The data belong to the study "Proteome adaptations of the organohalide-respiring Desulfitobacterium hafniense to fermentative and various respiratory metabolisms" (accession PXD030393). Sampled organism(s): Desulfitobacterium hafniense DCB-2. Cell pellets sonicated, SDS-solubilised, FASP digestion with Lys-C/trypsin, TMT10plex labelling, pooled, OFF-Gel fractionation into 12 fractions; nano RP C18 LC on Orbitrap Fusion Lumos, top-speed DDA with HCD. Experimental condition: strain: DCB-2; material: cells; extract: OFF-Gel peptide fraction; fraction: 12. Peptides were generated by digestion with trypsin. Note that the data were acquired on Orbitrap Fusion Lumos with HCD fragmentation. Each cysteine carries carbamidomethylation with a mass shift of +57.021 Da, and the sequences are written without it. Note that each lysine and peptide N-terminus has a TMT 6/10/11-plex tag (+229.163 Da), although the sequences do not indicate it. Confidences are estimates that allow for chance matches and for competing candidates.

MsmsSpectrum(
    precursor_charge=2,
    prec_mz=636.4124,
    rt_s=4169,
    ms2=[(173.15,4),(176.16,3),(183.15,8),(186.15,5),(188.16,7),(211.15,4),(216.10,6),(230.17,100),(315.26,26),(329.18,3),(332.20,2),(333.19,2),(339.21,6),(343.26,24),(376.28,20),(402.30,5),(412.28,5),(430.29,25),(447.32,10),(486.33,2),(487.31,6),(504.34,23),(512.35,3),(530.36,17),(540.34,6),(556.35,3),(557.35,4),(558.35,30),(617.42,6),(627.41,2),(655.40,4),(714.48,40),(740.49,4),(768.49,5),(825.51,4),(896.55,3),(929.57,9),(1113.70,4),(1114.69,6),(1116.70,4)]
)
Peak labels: 376.28 y1; 504.34 y2; 617.42 y3; 714.48 y4; 929.57 y6; 343.26 b1; 430.29 b2; 558.35 b3; 655.40 b4; 768.49 b5; 896.55 b6; 486.33 y2-18; 487.31 y2-17; 825.51 y5-17; 412.28 b2-18; 540.34 b3-18; 315.26 a1; 402.30 a2; 530.36 a3; 740.49 a5; 627.41 parent-18^2; 183.15 internal PI-28; 211.15 internal PI; 216.10 internal SQ; 339.21 internal QPI; 230.17 whole tag
Peptide: ISQPIQK
Conf.: 0.99
Mods: only the fixed ones | Elemental formula: C52[13C]8H104N12[15N]2O15 | Monoisotopic mass: 1270.8015 Da | Share of listed intensity explained: 87% | Backbone bonds with an ion: 6 of 6 | From protein: Methyl-accepting chemotaxis sensory transducer (Dhaf_0283, B8G0T2) | Taxon: Desulfitobacterium hafniense